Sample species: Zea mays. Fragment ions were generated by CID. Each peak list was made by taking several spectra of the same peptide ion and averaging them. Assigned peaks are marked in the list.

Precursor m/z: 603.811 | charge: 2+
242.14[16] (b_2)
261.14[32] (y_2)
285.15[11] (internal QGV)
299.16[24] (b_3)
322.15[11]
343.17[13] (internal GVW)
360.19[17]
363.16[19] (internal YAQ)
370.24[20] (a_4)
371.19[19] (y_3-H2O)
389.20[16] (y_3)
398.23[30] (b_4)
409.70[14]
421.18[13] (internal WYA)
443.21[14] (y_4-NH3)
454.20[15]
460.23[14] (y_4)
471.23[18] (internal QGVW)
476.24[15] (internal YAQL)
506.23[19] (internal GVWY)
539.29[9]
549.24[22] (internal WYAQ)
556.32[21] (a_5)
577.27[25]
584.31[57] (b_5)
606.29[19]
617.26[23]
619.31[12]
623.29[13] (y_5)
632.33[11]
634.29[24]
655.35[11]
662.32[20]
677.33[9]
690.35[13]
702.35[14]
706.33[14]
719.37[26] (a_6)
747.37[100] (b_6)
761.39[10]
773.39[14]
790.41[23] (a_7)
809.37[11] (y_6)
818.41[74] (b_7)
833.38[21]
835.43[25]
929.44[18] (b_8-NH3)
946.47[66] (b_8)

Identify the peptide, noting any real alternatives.
- IQGVWYAQLE [99%]